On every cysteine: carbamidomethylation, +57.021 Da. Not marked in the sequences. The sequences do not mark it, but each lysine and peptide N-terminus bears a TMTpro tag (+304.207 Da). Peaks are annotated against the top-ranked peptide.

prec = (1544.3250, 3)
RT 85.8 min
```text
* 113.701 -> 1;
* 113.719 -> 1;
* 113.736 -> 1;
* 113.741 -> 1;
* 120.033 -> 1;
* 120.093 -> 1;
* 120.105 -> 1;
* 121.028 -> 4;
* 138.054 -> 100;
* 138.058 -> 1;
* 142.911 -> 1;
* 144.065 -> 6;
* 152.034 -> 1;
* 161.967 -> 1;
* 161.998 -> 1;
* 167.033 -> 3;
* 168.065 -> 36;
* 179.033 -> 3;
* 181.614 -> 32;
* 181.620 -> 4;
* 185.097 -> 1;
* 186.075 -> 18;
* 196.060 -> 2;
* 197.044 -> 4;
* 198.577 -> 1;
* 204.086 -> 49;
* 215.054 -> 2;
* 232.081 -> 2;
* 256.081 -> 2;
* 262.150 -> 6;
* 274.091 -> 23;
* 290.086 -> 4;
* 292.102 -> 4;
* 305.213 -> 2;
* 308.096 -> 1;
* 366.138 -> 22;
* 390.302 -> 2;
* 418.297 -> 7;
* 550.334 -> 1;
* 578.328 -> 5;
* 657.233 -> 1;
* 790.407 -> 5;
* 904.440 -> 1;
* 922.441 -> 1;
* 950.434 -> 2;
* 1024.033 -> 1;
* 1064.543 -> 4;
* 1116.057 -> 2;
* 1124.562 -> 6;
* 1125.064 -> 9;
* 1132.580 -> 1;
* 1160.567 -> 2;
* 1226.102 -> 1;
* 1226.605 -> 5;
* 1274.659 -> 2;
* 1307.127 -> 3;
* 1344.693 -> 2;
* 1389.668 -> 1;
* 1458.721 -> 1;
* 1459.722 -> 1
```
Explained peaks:
262.150 y2+
418.297 b1+
578.328 b2+
790.407 b4+
950.434 b5+
1160.567 b7+
1344.693 b9+
390.302 a1+
550.334 a2+
922.441 a5+
1132.580 a7+
138.054 HexNAc fragment
144.065 HexNAc fragment
168.065 HexNAc-2H2O
186.075 HexNAc-H2O
204.086 HexNAc
274.091 NeuAc-H2O
290.086 NeuGc-H2O
292.102 NeuAc
308.096 NeuGc
366.138 HexHexNAc
657.233 HexHexNAcNeuAc
1124.562 Y1++
1226.102 Y2++
1307.127 Y3++
305.213 whole tag
1125.064 Y1++ isotope
Match: LCPDCPLLAPLN[Glycan:HexNAc5Hex6NeuAc1NeuGc1]DSR
Probability correct: 90%
Alternative assignments: none close
Modified residues: an N-glycan of composition HexNAc5Hex6NeuAc1NeuGc1 on N12
Formula: C179[13C]7H305N29[15N]2O99S2
Theoretical neutral mass: 4629.9402 Da
Mass error: +2.8 ppm
Explained intensity: 78%
Bonds covered: 7 of 14
Protein: Alpha-2-HS-glycoprotein (AHSG, P12763)
Location: 145-159
Organism: Bos taurus

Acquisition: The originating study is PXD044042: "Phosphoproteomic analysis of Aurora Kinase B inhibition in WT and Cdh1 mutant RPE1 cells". The sample was prepared from Homo sapiens. Sample conditions: strain: RPE1; material: cells; tmt mix: wild type and Cdh1 mutant, barasertib and untreated. Proteins were cut into peptides with trypsin. Instrument = Orbitrap Eclipse; fragmentation = HCD.